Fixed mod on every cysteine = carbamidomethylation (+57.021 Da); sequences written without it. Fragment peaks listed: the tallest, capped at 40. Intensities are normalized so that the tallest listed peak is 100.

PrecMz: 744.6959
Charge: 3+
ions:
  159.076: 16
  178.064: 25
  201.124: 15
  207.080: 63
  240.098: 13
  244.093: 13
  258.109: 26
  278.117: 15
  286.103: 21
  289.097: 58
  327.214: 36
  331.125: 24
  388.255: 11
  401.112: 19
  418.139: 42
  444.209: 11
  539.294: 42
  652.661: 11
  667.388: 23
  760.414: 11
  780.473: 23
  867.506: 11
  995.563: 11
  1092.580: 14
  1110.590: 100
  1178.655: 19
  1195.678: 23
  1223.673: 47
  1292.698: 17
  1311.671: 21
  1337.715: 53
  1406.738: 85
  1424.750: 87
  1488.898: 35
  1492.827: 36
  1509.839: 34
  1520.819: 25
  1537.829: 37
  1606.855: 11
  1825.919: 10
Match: VARPDKISGADINSICQEAGM
Estimated probability: 0.99
Other contenders: none
PTMs: only the fixed ones
Chemical formula: C91H154N28O33S2
Precursor error: -0.7 ppm
Intensity explained: 79%
Backbone bonds with an ion: 14 of 20
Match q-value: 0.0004
Termini: one end was not made by the enzyme
Annotation: 201.124: IS internal, 207.080: y2, 240.098: QE-H2O internal, 244.093: GAD internal, 258.109: QE internal, 278.117: y3, 289.097: CQ internal, 327.214: b3, 331.125: SGAD internal, 418.139: CQE internal, 539.294: b5, 667.388: b6, 760.414: b15-H2O²⁺, 780.473: b7, 867.506: b8, 995.563: b10, 1092.580: b11-H2O, 1110.590: b11, 1195.678: a12, 1223.673: b12, 1337.715: b13, 1406.738: b14-H2O, 1424.750: b14, 1509.839: a15, 1520.819: b15-NH3, 1537.829: b15, 1825.919: b17

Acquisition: Sample from Caenorhabditis elegans. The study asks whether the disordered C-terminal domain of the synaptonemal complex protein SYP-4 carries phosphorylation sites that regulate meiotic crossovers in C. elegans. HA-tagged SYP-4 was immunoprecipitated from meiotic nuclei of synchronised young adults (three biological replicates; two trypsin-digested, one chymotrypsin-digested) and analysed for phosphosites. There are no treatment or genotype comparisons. Sample conditions: strain: syp-4::ha(ie29); gfp::cosa-1(meIs8); genotype: HA-tagged SYP-4, GFP-tagged COSA-1; material: meiotic nuclei from germline; time: young adult (48 hours after L1); medium: peptone-enriched nematode growth medium with E. coli OP50; treatment: bait: anti-HA antibody (SYP-4::HA); extract: anti-HA immunoprecipitation, in-gel digestion. The digesting enzyme was chymotrypsin.